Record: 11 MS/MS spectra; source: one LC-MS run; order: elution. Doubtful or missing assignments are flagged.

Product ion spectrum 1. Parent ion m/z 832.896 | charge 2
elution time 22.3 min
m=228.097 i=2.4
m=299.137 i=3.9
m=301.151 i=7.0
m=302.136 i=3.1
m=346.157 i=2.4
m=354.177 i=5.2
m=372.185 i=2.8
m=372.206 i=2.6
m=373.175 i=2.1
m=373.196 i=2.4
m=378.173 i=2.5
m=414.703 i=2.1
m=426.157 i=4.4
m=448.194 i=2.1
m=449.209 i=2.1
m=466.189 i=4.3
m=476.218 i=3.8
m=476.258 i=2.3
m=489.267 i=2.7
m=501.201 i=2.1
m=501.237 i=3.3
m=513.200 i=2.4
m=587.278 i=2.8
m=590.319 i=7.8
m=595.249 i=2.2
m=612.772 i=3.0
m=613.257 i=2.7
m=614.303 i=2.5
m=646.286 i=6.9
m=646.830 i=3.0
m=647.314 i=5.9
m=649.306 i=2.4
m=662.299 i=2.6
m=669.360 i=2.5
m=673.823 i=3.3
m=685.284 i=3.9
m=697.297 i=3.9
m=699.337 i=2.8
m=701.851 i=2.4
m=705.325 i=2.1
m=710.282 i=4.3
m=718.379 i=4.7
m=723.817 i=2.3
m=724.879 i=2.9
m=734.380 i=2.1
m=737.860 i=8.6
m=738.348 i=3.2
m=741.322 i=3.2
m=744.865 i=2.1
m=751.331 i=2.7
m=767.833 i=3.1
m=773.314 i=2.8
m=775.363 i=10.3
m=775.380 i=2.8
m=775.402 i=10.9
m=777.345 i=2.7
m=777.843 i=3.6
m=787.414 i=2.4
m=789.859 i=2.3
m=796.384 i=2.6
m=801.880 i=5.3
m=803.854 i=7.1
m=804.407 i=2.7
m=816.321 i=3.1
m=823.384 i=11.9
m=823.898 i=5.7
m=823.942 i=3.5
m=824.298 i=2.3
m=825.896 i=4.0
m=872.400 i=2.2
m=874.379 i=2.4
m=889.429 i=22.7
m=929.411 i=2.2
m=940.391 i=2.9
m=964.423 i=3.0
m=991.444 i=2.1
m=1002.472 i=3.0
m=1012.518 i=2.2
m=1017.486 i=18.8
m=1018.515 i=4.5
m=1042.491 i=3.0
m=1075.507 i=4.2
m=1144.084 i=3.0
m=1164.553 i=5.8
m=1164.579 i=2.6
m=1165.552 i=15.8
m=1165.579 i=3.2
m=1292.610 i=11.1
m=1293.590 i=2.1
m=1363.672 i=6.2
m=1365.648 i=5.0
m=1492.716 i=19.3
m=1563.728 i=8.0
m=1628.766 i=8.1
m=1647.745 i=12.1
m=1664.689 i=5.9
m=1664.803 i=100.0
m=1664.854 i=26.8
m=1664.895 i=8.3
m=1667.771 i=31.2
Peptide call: TAQ(deam)AQFQNGQTDQVK, 0.70 / TAQAQFQNGQTDQVK via the M+1 peak, 0.25
Protein match: Cell surface protein SprA (sprA, A0A3M7TB84); Neutral mass: 1663.777 Da
Assigned peaks, assuming the first:
302.14,b3
373.18,b4
476.22,int. Q(deam)AQF
489.27,y4
501.24,b5
590.32,y5
646.83,y11++
673.82,y12-NH3++
718.38,y6
737.86,y13-H2O++
738.35,y13-NH3++
775.40,y7
823.90,p-H2O++
872.40,b8-H2O
889.43,y8
929.41,b9-H2O
1017.49,y9
1075.51,b10
1164.55,y10
1292.61,y11
1363.67,y12
1492.72,y13
1563.73,y14
1664.80,p

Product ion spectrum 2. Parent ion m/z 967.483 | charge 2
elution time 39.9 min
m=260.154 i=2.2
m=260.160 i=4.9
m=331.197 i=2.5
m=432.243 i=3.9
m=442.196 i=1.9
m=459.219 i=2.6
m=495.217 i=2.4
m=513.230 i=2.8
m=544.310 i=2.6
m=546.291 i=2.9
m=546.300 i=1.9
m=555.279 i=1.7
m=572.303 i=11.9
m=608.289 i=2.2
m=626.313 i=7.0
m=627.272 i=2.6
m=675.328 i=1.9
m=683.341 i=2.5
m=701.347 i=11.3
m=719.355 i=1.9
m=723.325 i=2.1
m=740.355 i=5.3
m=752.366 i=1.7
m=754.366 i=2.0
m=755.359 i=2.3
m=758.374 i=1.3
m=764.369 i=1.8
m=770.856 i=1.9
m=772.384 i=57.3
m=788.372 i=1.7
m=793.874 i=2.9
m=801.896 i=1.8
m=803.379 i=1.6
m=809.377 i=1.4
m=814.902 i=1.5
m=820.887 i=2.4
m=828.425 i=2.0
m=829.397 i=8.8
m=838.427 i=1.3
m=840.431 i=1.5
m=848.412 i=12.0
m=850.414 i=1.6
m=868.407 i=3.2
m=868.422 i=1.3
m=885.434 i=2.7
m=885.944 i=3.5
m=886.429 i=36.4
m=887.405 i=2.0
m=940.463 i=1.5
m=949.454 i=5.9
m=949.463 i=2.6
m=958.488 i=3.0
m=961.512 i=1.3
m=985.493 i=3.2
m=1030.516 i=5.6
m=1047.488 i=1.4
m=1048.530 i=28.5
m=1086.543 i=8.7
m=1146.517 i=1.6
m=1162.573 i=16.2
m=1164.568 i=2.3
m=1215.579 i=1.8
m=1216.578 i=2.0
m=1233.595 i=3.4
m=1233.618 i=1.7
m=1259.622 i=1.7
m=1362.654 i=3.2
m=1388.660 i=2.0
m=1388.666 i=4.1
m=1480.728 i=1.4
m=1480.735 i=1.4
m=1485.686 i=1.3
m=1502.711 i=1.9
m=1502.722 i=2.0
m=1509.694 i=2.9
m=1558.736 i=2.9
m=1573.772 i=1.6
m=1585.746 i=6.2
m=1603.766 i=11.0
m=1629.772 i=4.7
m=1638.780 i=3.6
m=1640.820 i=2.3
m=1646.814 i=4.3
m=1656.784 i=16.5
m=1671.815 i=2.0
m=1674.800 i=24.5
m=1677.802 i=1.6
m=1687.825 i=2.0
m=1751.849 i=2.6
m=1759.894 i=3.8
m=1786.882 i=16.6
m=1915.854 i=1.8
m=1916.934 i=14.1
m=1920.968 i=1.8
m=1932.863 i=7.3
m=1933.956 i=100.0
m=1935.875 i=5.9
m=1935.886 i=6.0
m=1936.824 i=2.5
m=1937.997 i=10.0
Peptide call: no peptide assigned
Neutral mass: 1932.951 Da

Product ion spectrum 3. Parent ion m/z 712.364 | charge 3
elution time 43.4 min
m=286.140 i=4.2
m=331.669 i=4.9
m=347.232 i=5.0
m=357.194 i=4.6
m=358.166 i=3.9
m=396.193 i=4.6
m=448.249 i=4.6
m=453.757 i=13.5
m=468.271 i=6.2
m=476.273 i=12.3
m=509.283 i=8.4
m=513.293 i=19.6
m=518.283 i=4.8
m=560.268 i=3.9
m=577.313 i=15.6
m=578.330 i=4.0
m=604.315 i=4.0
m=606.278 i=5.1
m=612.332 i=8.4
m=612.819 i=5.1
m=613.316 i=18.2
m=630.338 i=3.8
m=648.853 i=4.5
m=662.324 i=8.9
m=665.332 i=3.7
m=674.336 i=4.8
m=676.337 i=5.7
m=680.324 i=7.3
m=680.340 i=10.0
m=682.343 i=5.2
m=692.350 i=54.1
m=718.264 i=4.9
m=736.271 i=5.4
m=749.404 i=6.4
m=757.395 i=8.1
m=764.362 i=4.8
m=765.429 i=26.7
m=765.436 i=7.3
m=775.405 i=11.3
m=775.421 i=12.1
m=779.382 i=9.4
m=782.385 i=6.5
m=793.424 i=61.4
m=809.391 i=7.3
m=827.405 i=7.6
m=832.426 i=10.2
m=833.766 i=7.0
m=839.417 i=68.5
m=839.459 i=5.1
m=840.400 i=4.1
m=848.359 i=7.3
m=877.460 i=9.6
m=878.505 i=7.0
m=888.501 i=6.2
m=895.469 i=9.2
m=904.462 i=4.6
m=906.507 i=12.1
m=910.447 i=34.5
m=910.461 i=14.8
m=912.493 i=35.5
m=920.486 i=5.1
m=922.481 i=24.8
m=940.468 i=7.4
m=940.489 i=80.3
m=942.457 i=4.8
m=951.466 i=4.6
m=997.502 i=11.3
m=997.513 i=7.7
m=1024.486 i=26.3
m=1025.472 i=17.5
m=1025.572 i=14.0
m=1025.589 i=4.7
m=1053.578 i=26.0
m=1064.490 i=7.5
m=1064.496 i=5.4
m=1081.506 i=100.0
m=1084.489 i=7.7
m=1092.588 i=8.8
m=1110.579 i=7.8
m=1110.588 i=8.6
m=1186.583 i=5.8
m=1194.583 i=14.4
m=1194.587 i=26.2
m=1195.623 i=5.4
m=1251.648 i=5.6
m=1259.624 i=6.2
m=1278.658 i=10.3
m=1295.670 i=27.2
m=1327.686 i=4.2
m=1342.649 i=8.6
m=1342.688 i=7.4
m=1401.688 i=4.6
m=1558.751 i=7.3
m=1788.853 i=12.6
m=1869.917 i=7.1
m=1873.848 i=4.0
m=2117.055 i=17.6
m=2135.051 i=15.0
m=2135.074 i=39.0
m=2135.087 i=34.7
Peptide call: HKPESTLFLGNAFDTEISK via the M+1 peak, 0.85
Modifications: none; Protein match: GEVED domain-containing protein (D1632_15945, A0A3M7LAN5); Neutral mass: 2134.070 Da (M+1 peak)
Assigned peaks:
331.67,b6-H2O++
347.23,y3
476.27,y4
518.28,b9-H2O++
577.31,y5
604.32,b11-NH3++
612.82,b11++
613.32,b11++ M+1
662.32,b6-H2O
674.34,y6-H2O
680.34,b6
692.35,y6
775.41,b7-H2O
779.38,b14++
793.42,b7
839.42,y7
910.45,y8
912.49,a8
922.48,b8-H2O
940.49,b8
942.46,b17-NH3++
1024.49,y9
1025.57,a9
1053.58,b9
1064.49,y10-NH3
1081.51,y10
1092.59,b10-H2O
1110.59,b10
1194.59,y11
1278.66,b12-NH3
1295.67,b12

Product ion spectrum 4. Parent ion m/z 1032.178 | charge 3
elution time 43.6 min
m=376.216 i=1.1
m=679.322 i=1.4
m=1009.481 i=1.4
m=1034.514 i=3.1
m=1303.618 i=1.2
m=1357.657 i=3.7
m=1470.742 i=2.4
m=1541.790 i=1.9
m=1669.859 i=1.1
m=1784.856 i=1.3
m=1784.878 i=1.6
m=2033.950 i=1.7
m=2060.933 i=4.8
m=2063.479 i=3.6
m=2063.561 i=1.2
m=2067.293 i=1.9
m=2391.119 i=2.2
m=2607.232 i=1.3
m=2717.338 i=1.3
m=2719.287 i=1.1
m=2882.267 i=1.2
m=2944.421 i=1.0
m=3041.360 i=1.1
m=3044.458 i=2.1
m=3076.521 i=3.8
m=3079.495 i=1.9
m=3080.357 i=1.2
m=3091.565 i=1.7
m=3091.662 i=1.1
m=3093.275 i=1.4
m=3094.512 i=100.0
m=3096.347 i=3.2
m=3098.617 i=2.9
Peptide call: HTHKVDGNPEEILAQN(deam)SYNELSQLQTK, 0.40 / HTHKVDGNPEEILAQ(deam)NSYNELSQLQTK, 0.30 / HTHKVDGNPEEILAQNSYN(deam)ELSQLQTK, 0.10 / HTHKVDGNPEEILAQNSYNELSQ(deam)LQTK, 0.05
Protein match: RHS repeat-associated core domain-containing protein (D1632_15395, A0A3M7L9P9); Neutral mass: 3093.512 Da
Assigned peaks, assuming the first:
376.22,y3
679.32,b12++
1009.48,b18-NH3++
1303.62,b23++
1357.66,b12
1470.74,b13
1541.79,b14
1669.86,b15
1784.86,b16
2391.12,b21
2719.29,b24
3094.51,p

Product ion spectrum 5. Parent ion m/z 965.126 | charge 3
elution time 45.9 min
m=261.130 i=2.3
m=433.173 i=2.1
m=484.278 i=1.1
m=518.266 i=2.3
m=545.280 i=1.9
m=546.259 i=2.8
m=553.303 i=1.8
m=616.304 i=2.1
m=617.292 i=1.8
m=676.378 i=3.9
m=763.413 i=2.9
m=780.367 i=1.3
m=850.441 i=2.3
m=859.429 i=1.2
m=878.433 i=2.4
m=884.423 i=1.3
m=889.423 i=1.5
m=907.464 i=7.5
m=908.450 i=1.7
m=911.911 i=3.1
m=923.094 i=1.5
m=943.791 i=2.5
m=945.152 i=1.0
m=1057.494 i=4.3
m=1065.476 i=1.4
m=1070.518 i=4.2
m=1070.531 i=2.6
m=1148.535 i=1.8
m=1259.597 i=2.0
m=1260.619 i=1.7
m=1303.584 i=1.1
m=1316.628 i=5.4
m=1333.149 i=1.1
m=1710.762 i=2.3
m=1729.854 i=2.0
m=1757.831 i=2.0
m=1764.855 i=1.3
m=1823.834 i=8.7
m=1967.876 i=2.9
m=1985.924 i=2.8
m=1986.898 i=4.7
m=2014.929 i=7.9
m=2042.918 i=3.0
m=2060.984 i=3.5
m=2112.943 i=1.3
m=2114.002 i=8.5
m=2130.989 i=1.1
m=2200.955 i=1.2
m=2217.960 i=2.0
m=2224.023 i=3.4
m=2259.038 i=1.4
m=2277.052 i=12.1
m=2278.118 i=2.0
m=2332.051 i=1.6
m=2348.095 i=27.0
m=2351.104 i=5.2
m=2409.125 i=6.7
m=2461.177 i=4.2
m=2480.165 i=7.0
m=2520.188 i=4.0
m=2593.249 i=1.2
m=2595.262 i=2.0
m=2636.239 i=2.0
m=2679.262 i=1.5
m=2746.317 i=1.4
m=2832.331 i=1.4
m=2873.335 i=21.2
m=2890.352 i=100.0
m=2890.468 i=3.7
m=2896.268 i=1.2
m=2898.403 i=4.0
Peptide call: M(ox)LN(deam)GLAYVSYHTNDNLYGSSPYGALR, 0.95
Modifications: oxidation on M1 and deamidation on N3; Neutral mass: 2892.356 Da
Assigned peaks:
261.13,b2
433.17,b4
518.27,a5
546.26,b5
617.29,b6
676.38,y6
763.41,y7
780.37,b7
850.44,y8
907.46,y9
943.79,p-CH4SO+++
1057.49,y19++
1070.53,y10
1259.60,y23++
1303.58,b24++
1710.76,b15
1764.86,y16
1823.83,b16
1986.90,b17
2014.93,y18
2112.94,b19-H2O
2114.00,y19
2200.96,b20-NH3
2217.96,b20
2259.04,y20-H2O
2277.05,y20
2348.10,y21
2461.18,y22
2746.32,y25

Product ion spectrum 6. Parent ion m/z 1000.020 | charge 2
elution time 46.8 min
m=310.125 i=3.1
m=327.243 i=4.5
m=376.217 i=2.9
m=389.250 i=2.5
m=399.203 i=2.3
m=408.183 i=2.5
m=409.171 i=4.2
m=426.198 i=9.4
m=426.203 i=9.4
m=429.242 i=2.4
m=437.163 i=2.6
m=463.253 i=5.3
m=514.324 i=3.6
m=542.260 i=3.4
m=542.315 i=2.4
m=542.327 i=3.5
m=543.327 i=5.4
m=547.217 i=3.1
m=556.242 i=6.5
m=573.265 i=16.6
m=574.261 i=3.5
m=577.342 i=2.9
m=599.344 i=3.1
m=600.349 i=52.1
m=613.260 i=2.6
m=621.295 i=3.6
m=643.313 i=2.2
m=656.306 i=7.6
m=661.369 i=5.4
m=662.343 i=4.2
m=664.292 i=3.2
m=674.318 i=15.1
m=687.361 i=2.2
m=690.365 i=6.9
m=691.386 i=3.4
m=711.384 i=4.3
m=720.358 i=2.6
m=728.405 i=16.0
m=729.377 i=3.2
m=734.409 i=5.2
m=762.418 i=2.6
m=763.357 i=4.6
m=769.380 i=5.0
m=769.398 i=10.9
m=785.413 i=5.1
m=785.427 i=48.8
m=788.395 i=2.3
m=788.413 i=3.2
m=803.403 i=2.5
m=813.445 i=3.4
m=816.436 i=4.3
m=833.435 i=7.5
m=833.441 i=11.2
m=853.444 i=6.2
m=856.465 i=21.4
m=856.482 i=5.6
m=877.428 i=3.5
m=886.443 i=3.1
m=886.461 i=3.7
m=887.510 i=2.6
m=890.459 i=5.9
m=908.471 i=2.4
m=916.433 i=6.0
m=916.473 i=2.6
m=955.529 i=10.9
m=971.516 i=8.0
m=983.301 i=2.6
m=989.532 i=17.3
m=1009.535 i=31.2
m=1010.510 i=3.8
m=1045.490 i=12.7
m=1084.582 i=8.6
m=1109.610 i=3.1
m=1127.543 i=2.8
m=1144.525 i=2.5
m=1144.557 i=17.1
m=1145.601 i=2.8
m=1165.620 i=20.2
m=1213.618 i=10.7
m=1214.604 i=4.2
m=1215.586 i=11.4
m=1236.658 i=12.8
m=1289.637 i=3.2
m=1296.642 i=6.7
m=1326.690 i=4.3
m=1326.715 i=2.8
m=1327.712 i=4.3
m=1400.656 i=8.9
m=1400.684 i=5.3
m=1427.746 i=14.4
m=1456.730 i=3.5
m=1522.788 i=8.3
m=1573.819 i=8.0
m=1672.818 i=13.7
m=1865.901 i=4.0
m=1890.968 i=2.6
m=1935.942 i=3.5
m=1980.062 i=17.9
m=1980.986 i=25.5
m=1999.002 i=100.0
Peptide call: LLVSEGYAGVGVYNLSTGAK via the M+1 peak, 0.60
Neutral mass: 1998.025 Da (M+1 peak)
Assigned peaks:
376.22,y4
463.25,y5
514.32,a5
542.32,b5
599.34,b6
600.35,b6 M+1
690.37,y7
720.36,y15-NH3++
734.41,a7
762.42,b7
833.44,b8
853.44,y8
877.43,y18-H2O++
886.44,y18++
890.46,b9
971.52,b10-H2O
989.53,b10
1009.54,y10
1145.60,b12
1165.62,y12
1236.66,y13
1456.73,y15
1672.82,y17

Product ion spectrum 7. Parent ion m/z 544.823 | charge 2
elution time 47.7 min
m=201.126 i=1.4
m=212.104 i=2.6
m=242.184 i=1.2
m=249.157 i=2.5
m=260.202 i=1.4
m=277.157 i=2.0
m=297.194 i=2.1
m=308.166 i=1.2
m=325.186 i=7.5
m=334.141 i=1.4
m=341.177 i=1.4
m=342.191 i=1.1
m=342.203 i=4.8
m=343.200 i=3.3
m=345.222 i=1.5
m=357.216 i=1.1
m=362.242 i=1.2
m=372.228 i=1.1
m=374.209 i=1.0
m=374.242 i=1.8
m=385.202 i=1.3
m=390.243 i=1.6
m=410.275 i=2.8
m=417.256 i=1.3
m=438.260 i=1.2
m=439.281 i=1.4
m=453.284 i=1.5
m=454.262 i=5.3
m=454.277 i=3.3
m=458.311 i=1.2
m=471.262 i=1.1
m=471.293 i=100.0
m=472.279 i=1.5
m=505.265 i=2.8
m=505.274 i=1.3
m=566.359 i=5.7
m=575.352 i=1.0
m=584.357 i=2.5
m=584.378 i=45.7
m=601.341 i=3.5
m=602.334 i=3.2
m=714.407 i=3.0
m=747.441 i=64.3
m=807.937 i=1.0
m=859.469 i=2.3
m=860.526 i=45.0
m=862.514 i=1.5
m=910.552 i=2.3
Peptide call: N(deam)ILYIPNIK, 0.98
Modifications: deamidation on N1; Neutral mass: 1087.631 Da
Assigned peaks:
201.13,a2
212.10,int. PN
277.16,int. LY
325.19,int. IPN
342.20,b3
357.22,y3-NH3
374.21,int. YIP
374.24,y3
453.28,y4-H2O
454.26,y4-NH3
471.29,y4
505.27,b4
584.38,y5
747.44,y6
860.53,y7

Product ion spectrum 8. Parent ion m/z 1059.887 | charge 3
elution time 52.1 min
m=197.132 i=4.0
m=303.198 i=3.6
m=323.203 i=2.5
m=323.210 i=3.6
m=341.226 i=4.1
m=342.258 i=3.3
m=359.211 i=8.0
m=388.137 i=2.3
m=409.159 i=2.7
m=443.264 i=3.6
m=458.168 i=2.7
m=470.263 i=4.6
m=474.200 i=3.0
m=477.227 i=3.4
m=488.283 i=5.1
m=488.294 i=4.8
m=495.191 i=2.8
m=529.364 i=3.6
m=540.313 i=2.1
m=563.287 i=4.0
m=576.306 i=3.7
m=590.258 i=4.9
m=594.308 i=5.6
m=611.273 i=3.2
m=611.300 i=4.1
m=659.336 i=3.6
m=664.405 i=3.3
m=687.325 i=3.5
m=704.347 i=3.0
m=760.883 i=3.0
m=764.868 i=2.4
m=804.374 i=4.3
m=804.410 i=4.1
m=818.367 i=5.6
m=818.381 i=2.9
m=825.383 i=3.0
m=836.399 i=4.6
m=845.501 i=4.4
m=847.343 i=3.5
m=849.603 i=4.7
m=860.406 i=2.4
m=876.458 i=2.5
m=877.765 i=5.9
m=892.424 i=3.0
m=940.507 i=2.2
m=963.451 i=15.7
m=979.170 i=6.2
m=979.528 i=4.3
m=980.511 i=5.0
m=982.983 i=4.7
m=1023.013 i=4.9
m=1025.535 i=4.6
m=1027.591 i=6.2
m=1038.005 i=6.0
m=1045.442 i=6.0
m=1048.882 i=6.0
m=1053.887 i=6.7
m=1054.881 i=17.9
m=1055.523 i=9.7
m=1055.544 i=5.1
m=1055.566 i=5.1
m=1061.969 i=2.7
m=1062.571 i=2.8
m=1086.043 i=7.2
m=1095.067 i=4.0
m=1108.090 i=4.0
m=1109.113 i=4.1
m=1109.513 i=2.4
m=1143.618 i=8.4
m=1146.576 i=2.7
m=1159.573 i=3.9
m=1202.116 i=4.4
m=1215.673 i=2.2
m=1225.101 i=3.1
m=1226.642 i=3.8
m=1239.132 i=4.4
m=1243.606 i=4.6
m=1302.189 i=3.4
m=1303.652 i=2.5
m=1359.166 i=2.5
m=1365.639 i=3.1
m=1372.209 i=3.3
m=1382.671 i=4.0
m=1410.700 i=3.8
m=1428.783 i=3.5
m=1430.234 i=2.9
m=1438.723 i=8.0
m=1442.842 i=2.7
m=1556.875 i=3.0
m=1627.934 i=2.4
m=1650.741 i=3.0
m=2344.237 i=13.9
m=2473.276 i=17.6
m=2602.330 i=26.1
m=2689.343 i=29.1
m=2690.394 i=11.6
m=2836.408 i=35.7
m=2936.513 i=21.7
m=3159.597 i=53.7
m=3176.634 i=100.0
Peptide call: QLVFSEMGAYATHN(deam)VSNIKLENNSIIVGK, 0.70
Neutral mass: 3176.639 Da
Assigned peaks:
303.20,y3
323.21,b3-H2O
488.28,b4
529.36,y5
664.41,y12++
687.33,b6-NH3
818.38,b7-NH3
825.38,b15++
892.42,b8
940.51,y17++
963.45,b9
1038.01,b19-NH3++
1053.89,p-H2O+++
1108.09,y20++
1109.51,b10-NH3
1143.62,y21++
1410.70,y26-NH3++
1627.93,y15
2690.39,y25
2936.51,y27

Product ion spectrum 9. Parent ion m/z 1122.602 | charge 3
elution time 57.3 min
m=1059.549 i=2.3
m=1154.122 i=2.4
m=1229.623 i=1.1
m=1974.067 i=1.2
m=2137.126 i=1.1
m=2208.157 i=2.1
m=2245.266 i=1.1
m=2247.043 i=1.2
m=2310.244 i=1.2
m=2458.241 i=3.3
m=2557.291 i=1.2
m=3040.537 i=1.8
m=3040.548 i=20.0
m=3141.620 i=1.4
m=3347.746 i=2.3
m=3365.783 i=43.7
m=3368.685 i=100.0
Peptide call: LLVPGSELVGTDPNTRNPIYAVPN(deam)VGVMSGIGK, 0.50
Neutral mass: 3364.784 Da
Assigned peaks:
1059.55,y11
1154.12,b22++
1229.62,y24++
1974.07,b19
2137.13,b20
2208.16,b21
2458.24,y24
2557.29,y25
3040.54,y30
3365.78,p

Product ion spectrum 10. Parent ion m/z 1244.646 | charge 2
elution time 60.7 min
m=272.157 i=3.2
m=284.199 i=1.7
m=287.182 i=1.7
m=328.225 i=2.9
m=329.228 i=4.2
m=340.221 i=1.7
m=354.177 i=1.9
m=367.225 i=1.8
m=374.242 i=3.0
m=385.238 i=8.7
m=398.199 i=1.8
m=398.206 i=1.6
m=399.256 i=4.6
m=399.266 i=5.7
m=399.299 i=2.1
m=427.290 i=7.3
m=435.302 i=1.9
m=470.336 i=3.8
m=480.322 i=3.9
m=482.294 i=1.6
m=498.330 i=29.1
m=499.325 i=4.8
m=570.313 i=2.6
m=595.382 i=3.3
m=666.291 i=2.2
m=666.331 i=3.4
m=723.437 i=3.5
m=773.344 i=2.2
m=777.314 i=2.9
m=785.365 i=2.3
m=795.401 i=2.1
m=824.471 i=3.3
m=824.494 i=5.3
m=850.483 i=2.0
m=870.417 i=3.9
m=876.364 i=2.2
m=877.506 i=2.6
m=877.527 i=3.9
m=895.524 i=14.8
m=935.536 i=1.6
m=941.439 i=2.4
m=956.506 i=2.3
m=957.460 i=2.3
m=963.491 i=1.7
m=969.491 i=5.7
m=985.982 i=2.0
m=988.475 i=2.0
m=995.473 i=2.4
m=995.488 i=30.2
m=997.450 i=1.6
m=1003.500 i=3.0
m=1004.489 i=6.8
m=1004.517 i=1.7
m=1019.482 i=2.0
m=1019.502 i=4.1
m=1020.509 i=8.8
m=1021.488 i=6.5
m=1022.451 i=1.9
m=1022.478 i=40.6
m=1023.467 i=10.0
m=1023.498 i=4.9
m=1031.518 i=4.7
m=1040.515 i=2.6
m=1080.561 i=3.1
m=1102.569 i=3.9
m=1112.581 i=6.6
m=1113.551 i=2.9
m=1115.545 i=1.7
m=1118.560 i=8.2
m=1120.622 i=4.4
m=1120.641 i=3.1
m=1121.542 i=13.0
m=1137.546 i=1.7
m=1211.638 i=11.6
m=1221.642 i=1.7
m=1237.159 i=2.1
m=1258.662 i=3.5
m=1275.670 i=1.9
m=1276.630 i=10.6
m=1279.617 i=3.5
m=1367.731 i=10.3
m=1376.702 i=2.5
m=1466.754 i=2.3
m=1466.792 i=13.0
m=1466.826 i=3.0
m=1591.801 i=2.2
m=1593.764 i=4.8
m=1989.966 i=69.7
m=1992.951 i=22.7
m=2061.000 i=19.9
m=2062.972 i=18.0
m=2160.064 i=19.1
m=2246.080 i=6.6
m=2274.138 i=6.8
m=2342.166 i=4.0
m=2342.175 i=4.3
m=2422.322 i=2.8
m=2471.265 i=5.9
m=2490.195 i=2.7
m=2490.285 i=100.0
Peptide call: no confident match
Neutral mass: 2487.277 Da

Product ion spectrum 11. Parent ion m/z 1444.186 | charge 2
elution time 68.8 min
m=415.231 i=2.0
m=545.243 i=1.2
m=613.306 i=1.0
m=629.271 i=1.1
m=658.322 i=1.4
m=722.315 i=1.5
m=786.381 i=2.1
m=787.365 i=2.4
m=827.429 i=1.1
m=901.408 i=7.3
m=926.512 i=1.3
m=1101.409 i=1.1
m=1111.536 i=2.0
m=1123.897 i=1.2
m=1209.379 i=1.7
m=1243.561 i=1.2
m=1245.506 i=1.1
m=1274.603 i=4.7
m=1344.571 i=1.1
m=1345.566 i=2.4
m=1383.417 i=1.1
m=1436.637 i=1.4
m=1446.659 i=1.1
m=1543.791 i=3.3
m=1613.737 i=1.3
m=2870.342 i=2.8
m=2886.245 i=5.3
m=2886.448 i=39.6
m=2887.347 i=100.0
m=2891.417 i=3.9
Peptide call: VQMDAIQ(deam)NPLYGLVVFC(cam)TDC(cam)FGPNK, 0.50 / VQMDAIQN(deam)PLYGLVVFC(cam)TDC(cam)FGPNK, 0.40
Protein match: Fibrobacter succinogenes major paralogous domain-containing protein (D1632_06130, A0A3M7LB12); Neutral mass: 2886.357 Da
Assigned peaks, assuming the first:
415.23,y4
545.24,b5
658.32,b6
722.32,y6
787.37,b7
901.41,b8
1111.54,b10
1245.51,y10
1274.60,b11
1344.57,y11
1543.79,b14
1613.74,y14
2887.35,p

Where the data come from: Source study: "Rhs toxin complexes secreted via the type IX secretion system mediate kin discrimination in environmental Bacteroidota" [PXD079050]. The sample comes from Chryseobacterium nematophagum. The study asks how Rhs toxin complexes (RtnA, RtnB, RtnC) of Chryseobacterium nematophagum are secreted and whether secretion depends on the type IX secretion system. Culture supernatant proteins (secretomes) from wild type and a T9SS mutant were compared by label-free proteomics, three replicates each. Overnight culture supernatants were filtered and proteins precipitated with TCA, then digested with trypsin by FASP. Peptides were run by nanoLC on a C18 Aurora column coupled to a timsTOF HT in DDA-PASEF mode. Sample conditions: material: culture supernatant (secreted proteins); genotype: wild type; time: overnight culture; extract: TCA precipitation. Protein digestion was performed with trypsin. Spectra were acquired on timsTOF HT.